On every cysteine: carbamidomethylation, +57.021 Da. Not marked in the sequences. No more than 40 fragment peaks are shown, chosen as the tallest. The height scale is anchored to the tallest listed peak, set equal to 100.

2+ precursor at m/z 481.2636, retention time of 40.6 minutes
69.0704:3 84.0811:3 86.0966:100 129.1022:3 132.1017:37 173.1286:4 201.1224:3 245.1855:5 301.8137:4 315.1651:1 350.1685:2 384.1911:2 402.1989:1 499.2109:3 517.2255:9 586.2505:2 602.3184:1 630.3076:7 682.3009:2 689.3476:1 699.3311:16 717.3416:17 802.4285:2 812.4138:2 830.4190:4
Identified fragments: 132.10 [y1], 245.19 [y2], 315.17 [b3], 402.20 [b4], 517.23 [b5], 630.31 [b6], 717.34 [b7], 830.42 [b8], 384.19 [b4-H2O], 499.21 [b5-H2O], 699.33 [b7-H2O], 350.17 [b7-H2O++], 812.41 [b8-H2O], 689.35 [a7], 802.43 [a8], 173.13 [internal IS-CO], 201.12 [internal IS], 84.08 [K-NH3 immonium], 86.10 [L/I immonium]
Call: KGESDISIL
Confidence in the match: very strong
Modified residues: none
Molecular formula: C41H72N10O16
Calculated mass: 960.5128 Da
Mass error: -0.1 ppm
Share of listed intensity explained: 94%
Bond coverage: 6 of 8
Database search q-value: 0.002
Protein: UTP--glucose-1-phosphate uridylyltransferase (SMACR_04810, A0A8S8ZWD4)
Protein positions: 373-381
Organism: Sordaria macrospora
Specificity: one end was not made by the enzyme
Residues whose order the peaks leave open: K1-E3

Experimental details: This one is from Sordaria macrospora. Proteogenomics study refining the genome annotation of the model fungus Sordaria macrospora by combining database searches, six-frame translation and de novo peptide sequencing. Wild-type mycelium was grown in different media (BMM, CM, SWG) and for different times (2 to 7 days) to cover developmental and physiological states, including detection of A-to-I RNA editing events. The digestion used trypsin.